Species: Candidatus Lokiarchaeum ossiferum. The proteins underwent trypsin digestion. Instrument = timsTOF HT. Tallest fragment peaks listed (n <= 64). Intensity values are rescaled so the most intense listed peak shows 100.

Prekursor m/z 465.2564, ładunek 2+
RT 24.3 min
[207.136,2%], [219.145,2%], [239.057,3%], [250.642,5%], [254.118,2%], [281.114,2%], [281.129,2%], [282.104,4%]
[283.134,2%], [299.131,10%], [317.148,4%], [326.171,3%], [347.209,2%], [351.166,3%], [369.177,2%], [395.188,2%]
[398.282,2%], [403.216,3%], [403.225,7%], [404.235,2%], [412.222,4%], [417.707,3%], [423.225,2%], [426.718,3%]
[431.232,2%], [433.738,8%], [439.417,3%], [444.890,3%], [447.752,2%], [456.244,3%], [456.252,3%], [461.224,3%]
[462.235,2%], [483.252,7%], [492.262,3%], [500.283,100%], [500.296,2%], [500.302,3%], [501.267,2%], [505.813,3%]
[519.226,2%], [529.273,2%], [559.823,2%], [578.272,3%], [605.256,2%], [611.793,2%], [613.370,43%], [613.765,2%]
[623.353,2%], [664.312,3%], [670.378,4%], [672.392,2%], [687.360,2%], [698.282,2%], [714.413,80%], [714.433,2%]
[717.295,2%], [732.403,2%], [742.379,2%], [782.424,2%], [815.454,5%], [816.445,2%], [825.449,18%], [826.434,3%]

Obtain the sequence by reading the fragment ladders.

With a charge of 2+, the precursor at m/z 465.2564 amounts to 928.498 Da as a neutral molecule.

y ions, from the C-terminus, starting at water plus a proton (19.018):
y 403.225: +384.207 = an unresolved gap
y 500.283: +97.058 = P
y 613.370: +113.087 = L/I
y 714.413: +101.043 = T
y 815.454: +101.041 = T
Gap from the last y ion to MH+: 114.05 = N

That gives NTTLP<gap 384.207>; these steps do not settle the rest. I and L are not distinguished.

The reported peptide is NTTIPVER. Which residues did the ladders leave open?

The gap of 384.207 is VER, calculated 384.212.
The whole peptide comes to 928.498 Da, against 928.498 measured.

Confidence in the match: 99%
Interpreted peaks:
- 250.642: y4 2+
- 299.131: b3-H2O
- 317.148: b3
- 326.171: PVE internal
- 403.225: y3
- 412.222: b4-H2O
- 456.252: precursor-H2O 2+
- 483.252: y4-NH3
- 500.283: y4
- 613.370: y5
- 714.413: y6
- 815.454: y7